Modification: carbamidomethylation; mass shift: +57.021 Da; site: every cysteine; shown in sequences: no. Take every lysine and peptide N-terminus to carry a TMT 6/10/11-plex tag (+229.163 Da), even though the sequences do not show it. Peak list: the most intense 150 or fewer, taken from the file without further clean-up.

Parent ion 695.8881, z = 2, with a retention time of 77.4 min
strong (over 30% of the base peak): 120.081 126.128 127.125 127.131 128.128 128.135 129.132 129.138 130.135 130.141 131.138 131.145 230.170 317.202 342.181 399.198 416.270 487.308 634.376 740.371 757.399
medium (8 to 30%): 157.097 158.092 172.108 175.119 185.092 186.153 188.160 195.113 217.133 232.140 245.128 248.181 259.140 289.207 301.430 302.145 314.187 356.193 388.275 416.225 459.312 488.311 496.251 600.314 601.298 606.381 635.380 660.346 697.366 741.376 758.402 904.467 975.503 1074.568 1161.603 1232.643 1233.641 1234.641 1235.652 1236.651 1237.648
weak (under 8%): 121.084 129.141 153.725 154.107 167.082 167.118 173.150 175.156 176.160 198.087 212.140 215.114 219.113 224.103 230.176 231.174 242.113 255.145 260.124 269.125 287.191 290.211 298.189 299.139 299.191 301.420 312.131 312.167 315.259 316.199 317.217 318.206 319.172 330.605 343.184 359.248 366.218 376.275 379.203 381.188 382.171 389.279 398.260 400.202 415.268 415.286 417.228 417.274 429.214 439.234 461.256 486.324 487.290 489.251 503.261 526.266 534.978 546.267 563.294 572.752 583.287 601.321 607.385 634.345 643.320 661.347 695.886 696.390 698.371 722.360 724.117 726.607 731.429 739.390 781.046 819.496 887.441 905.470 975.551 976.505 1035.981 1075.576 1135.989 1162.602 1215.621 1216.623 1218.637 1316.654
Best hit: SVAFPPFPSGR (0.99)
PTMs: only the fixed ones
Calculated mass: 1389.7608 Da
Share of listed intensity explained: 82%
Backbone bonds with an ion: 10 of 10
Protein match: Core histone macro-H2A.2 (Macroh2a2, Q8CCK0)
Protein's organism: Mus musculus
Residues whose order the peaks leave open: none
Fragment assignments: immonium F at 120.081, immonium F isotope at 121.084, reporter at 126.128, reporter at 127.125, reporter at 127.131, reporter at 128.128, reporter at 128.135, reporter at 129.132, reporter at 129.138, reporter at 129.141, reporter at 130.135, reporter at 130.141, reporter at 131.138, reporter at 131.145, internal-PS-CO at 157.097, y1-NH3+ at 158.092, internal-PS-H2O at 167.082, internal-PP-CO at 167.118, y1+ at 175.119, internal-PS at 185.092, internal-PP at 195.113, y2-NH3+ at 215.114, internal-FP-CO at 217.133, internal-AF at 219.113, internal-PSG-H2O at 224.103, cleaved tag at 230.170, cleaved tag isotope at 231.174, y2+ at 232.140, internal-PSG at 242.113, internal-FP at 245.128, a1+ at 289.207, a1+ isotope at 290.211, y3-NH3+ at 302.145, b1+ at 317.202, b1+ isotope at 318.206, y3+ at 319.172, internal-FPP at 342.181, internal-FPP isotope at 343.184, y7++ at 379.203, a2+ at 388.275, a2+ isotope at 389.279, b2-H2O+ at 398.260, y4-NH3+ at 399.198, y4-NH3+ isotope at 400.202, y4+ at 416.225, b2+ at 416.270, y4+ isotope at 417.228, b2+ isotope at 417.274, internal-PFPS at 429.214, internal-PPFP at 439.234, a3+ at 459.312, b3+ at 487.308, b3+ isotope at 488.311, internal-FPPF at 489.251, internal-PPFPS at 526.266, y5-NH3+ at 546.267, y5+ at 563.294, internal-PPFPSG at 583.287, a4+ at 606.381, a4+ isotope at 607.385, b4+ at 634.376, b4+ isotope at 635.380, y6-NH3+ at 643.320, y6+ at 660.346, y6+ isotope at 661.347, p++ at 695.886, p++ isotope at 696.390, b5+ at 731.429, y7-H2O+ at 739.390, y7-NH3+ at 740.371, y7-NH3+ isotope at 741.376, y7+ at 757.399, y7+ isotope at 758.402, y8-NH3+ at 887.441, y8+ at 904.467, y8+ isotope at 905.470, y9+ at 975.503, b7+ at 975.551, y9+ isotope at 976.505, y10+ at 1074.568, y10+ isotope at 1075.576

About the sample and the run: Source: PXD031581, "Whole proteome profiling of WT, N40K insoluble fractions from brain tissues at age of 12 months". The analysed material came from Mus musculus. Sample conditions: run type: fraction series; material: hippocampus; time: 12 months of age; extract: RIPA-insoluble fraction (8 M urea, 2% SDS); tmt mix: wild type and N40K transgenic; fraction: 25. The proteins underwent trypsin digestion. Measured on Q Exactive HF (HCD).